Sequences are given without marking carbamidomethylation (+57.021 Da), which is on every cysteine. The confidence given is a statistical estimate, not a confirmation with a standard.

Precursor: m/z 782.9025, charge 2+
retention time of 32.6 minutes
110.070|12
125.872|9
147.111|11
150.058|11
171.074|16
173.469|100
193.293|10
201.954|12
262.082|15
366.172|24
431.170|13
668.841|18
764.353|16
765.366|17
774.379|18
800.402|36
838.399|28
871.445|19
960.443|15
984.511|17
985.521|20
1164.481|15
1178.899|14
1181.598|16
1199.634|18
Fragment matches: y1 +K at 147.11, y7 at 800.40, y8 +A at 871.45, y9 +L at 984.51, y11 +SQ at 1199.63, y12^2 +H at 668.84, b3 +EVH at 366.17, b7 at 765.37, y11-18 at 1181.60, precursor-17^2 at 774.38, immonium H at 110.07, y9+i at 985.52
Call: EVHSQLAPAQEEVK [fairly confident, 90%]
Modifications: none
Formula: C67H109N19O24
Theoretical neutral mass: 1563.7893 Da
Precursor error: +0.7 ppm
Share of listed intensity explained: 45%
Taxon: Labeo rohita
Measured neutral mass: 1563.790 Da

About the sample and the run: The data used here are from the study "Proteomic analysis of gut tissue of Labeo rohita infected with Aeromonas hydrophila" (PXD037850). Sample species: Labeo rohita. SDS lysis, FASP trypsin digestion, C18 tip cleanup; 1 ug peptides on Easy-nLC 1200 with Orbitrap Fusion, 120 min gradient, DDA, label-free quantification. Sample conditions: material: intestine tissue; treatment: vehicle (PBS injection); time: 48 hours post infection. Protein cleavage by trypsin. The instrument was Orbitrap Fusion, and the fragmentation method was HCD.